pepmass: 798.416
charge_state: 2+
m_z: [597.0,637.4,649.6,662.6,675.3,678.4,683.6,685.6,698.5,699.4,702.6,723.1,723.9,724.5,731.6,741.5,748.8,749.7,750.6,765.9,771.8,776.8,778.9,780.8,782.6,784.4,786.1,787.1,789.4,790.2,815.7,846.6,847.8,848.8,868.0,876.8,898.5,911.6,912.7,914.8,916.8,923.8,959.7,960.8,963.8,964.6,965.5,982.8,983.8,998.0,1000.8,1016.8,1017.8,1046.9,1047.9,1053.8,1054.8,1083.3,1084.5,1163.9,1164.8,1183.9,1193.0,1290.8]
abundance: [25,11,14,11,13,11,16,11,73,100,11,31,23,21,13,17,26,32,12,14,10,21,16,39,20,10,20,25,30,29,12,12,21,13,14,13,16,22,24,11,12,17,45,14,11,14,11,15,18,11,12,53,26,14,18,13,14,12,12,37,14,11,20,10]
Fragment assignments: y6 (662.6) | y7 +S (749.7) | y9 +PI (959.7) | y10 +G (1016.8) | y11 +F (1163.9) | b6 (637.4) | b13 (1290.8) | y7-H2O (731.6) | parent-H2O++ (789.4) | y7 iso1 (750.6) | y9 iso1 (960.8) | y10 iso1 (1017.8) | y11 iso1 (1164.8)
Sequence: VFGEFGPISSAVVMR (confident)
Modifications: none | Calculated mass: 1594.8177 Da | Cleavages seen: 6 of 14 | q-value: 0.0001 | Neutral mass: 1594.817 Da | Stretches of unproven order: V1-E4, P7-I8, S10-V13, M14-R15

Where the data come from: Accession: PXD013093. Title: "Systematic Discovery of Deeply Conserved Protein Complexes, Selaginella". This sample is of Selaginella moellendorffii origin. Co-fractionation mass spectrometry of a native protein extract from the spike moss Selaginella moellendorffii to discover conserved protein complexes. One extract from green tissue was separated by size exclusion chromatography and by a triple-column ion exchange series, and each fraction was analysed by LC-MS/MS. Recorded for this sample: run type: fraction series; material: green tissue; extract: native protein extract, size exclusion chromatography; fraction: SEC fraction 20. The peptides come from proteins digested with trypsin. The instrument in this experiment was Orbitrap Fusion Lumos. Fragment tolerance: 0.5 m/z.